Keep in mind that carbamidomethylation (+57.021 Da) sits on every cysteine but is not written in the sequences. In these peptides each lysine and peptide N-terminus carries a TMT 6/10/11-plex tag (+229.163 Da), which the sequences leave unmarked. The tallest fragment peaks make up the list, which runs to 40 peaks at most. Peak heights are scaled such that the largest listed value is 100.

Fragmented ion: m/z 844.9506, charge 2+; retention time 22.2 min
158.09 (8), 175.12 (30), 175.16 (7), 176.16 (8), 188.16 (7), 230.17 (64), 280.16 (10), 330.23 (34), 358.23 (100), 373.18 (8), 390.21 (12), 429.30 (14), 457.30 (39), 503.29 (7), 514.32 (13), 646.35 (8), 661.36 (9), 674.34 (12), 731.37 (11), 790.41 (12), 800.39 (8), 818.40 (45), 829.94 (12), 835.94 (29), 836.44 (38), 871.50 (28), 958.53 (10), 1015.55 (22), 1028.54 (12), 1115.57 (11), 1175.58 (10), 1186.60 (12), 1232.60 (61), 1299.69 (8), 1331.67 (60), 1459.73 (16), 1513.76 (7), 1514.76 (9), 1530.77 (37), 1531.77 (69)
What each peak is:
y1 +R	175.12
y4 +GSA	390.21
y5 +L	503.29
y7 +SA	661.36
y9 +PL	871.50
y10 +S	958.53
y11 +G	1015.55
y12 +C	1175.58
y13 +G	1232.60
y14 +V	1331.67
b1 +Q	358.23
b2 +V	457.30
b3 +G	514.32
b4 +C	674.34
b5 +G	731.37
b6 +S	818.40
b8 +PL	1028.54
b9 +S	1115.57
b10 +A	1186.60
b11 +L	1299.69
y1-NH3	158.09
y4-NH3	373.18
b6-H2O	800.39
a1	330.23
a2	429.30
a4	646.35
p-H2O²⁺	835.94
p-NH3²⁺	836.44
whole tag	230.17
Match: QVGCGSPLSALGSAR
Probability: 99%
PTMs: only the fixed ones
Theoretical neutral mass: 1687.8878 Da
Error: -0.7 ppm
Measured neutral mass: 1687.887 Da

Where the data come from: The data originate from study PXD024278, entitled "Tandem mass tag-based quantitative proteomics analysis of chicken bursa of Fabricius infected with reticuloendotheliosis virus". Species of origin: Gallus gallus. Sample details: strain: specific-pathogen-free chicken; material: bursa of Fabricius; fraction: 5. Enzymatic digestion was performed using trypsin. These are HCD spectra acquired on Q Exactive Plus.